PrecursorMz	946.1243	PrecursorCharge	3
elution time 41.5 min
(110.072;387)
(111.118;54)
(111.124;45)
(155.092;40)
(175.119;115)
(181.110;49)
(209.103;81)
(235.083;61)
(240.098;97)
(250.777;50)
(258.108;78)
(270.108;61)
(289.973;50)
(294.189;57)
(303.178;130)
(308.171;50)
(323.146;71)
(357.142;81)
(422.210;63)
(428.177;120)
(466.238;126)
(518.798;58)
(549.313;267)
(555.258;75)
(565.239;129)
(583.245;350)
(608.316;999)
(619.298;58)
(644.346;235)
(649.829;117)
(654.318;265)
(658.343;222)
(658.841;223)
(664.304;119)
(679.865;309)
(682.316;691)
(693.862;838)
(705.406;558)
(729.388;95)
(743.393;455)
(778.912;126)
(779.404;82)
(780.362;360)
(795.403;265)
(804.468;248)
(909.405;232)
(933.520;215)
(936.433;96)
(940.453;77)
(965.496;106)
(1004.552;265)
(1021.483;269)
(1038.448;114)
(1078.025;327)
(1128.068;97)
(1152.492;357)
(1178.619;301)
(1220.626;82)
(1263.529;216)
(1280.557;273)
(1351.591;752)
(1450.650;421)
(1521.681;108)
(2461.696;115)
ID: SGTEAHVLGLVNHAVAQNEEGDAAYQR, probability 99%
Explained intensity: 75%
Backbone bonds with an ion: 17 of 26
Protein match: Enoyl-CoA hydratase domain-containing protein 2, mitochondrial (ECHDC2, Q86YB7)
Protein positions: 197-223
Order not fixed by the main ion series: S1-H6, G9-L10, V11-N12, G21-D22
Peak annotations:
  175.119 y1
  303.178 y2
  466.238 y3
  608.316 y5
  780.362 y7
  909.405 y8
  1038.448 y9
  1152.492 y10
  1280.557 y11
  1351.591 y12
  1450.650 y13
  1521.681 y14
  936.433 y17²⁺
  1021.483 y19²⁺
  1078.025 y20²⁺
  583.245 b6
  682.316 b7
  795.403 b8
  965.496 b10
  1178.619 b12
  658.343 b13²⁺
  693.862 b14²⁺
  743.393 b15²⁺
  778.912 b16²⁺
  1263.529 y11-NH3
  357.142 b4-H2O
  428.177 b5-H2O
  565.239 b6-H2O
  664.304 b7-H2O
  649.829 b13-NH3²⁺
  654.318 a7
  940.453 precursor-NH3³⁺
  181.110 internal AH-CO
  209.103 internal AH
  258.108 internal DAA
  308.171 internal AHV
  323.146 internal NHA
  110.072 Imm-H
  658.841 b13²⁺ iso1

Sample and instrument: Sample species: Homo sapiens. The spectra were recorded with HCD fragmentation.